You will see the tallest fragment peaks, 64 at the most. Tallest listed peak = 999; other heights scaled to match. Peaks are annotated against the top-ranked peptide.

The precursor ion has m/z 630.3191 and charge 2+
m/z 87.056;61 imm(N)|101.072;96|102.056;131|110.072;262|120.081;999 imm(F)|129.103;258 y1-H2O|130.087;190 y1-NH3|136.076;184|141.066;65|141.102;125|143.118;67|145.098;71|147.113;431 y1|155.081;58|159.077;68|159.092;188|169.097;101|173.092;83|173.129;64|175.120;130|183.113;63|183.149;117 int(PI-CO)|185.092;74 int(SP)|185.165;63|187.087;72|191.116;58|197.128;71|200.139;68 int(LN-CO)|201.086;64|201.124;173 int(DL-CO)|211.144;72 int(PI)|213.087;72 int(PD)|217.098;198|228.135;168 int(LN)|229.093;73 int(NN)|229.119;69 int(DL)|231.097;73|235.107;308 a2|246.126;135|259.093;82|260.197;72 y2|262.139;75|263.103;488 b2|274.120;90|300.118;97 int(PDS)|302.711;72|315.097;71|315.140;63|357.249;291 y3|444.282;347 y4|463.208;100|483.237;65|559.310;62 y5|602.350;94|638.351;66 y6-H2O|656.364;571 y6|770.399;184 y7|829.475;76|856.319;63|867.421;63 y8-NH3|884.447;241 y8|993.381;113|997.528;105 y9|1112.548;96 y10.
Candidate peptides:
* FDLNNPDSPIK, high
Elemental formula: C56H86N14O19 | Error: +3.4 ppm | Matched intensity: 63% | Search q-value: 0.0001 | Source protein: Nucleolar complex protein 2 homolog (pro-2, O17580) | Position in protein: 614-624 | Protein's organism: Caenorhabditis elegans | Precursor neutral mass: 1258.624 Da | Order not shown by the fragments: none

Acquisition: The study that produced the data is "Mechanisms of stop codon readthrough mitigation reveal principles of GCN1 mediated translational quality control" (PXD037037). The study's record names Caenorhabditis elegans and Homo sapiens. Protease: trypsin. The instrument in this experiment was Q Exactive HF; ions were fragmented by HCD.